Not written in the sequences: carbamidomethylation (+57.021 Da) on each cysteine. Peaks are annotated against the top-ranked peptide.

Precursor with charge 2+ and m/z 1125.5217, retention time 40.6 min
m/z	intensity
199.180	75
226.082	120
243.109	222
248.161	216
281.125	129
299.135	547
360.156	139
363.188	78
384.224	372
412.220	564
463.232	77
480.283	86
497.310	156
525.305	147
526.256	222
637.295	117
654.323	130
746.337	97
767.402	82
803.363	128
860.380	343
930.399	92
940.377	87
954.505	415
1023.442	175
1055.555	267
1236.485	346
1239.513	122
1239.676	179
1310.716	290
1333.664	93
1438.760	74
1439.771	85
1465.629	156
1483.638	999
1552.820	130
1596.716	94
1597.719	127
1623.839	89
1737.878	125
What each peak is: b2-NH3 (226.082), b2 (243.109), y2 (248.161), internal-PSN-H2O (281.125), internal-PSN (299.135), internal-PFD (360.156), y3 (363.188), internal-PSNL (412.220), internal-PSNLL (525.305), y4 (526.256), b6-NH3 (637.295), b6 (654.323), y6 (746.337), b7 (767.402), y7 (803.363), y8 (860.380), y9 (1023.442), y11 (1239.513), y13-H2O (1465.629), y13 (1483.638), y14 (1596.716), y14+i (1597.719)
Best match: NQPSNLLPFDTYGGGYYDTK (confidence 99%)
Mods: none
Chemical formula: C102H144N24O34
Theoretical neutral mass: 2249.0277 Da
Precursor mass error: +0.5 ppm
Share of listed intensity explained: 62%
Cleavages seen: 11 of 19
From protein: T9SS type A sorting domain-containing protein (Fjoh_3777, A5FDD4)
Location: 650-669
Taxon: Flavobacterium johnsoniae
Measured neutral mass: 2249.029 Da
Probably co-isolated: IIASQNANQALATPALFSYTR, charge 2, m/z 1125.60; its peaks: y8 (954.505), y9 (1055.555), y11 (1239.676), y12 (1310.716), y13 (1438.760), y14 (1552.820)

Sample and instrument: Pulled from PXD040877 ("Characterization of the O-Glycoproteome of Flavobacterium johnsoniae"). The sample was taken from Flavobacterium johnsoniae UW101. Sample details: strain: UW101; extract: SDS-PAGE gel bands, trypsin digest. Protein digestion was performed with trypsin. Instrument: Orbitrap Fusion Lumos.